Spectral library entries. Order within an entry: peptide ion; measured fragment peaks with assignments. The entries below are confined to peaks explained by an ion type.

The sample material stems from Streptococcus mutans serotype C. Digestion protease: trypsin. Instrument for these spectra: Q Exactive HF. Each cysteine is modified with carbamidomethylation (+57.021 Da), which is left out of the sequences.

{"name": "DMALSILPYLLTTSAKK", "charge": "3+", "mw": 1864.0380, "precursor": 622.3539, "peaks": [[129.102,19,"y1-H2O"],[136.076,11,"imm Y"],[147.113,9,"y1"],[219.080,75,"a2"],[247.075,63,"b2"],[254.150,18,"int. ALS-H2O"],[272.161,20,"int. ALS"],[296.196,18,"int. LSI-H2O"],[314.207,11,"int. LSI"],[318.111,28,"b3"],[374.208,14,"int. LPY"],[561.333,27,"y10^2"],[635.375,15,"y6"],[748.458,20,"y7"],[1024.610,14,"y9"],[1121.657,100,"y10"],[1234.755,15,"y11"]]}
Match confidence: 0.99

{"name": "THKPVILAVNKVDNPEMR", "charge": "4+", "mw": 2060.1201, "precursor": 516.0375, "peaks": [[143.118,69,"int. AV-CO"],[171.113,27,"int. AV"],[175.120,19,"y1"],[185.129,19,"int. LA"],[186.124,15,"int. VN-CO"],[214.119,17,"int. VN"],[239.114,70,"b2"],[243.145,44,"int. NK"],[306.159,46,"y2"],[325.222,29,"int. KPV"],[342.214,25,"int. VNK"],[367.210,19,"b3"],[494.750,16,"y8^2"],[532.256,71,"y4"],[551.770,18,"y9^2"],[563.327,28,"b5"],[636.824,31,"y11^2"],[646.298,61,"y5"],[676.416,31,"b6"],[693.366,20,"y12^2"],[761.325,100,"y6"],[860.392,92,"y7"],[988.494,32,"y8"],[1102.531,36,"y9"]]}
Match confidence: 0.99

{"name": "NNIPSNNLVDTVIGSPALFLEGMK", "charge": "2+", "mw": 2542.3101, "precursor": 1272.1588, "peaks": [[212.066,12,"b2-NH3"],[229.093,100,"b2"],[335.174,26,"y3"],[342.177,33,"b3"],[413.177,27,"int. PSNN"],[464.217,24,"y4"],[509.238,22,"b5-NH3"],[526.261,41,"b5"],[577.299,13,"y5"],[625.333,25,"int. PSNNLV"],[724.364,36,"y6"],[837.449,9,"y7"],[1005.548,69,"y9"],[1092.567,22,"y10"],[1149.595,95,"y11"],[1262.680,70,"y12"],[1361.728,24,"y13"],[1462.779,23,"y14"],[1577.833,57,"y15"],[1676.870,26,"y16"]]}
Match confidence: 0.99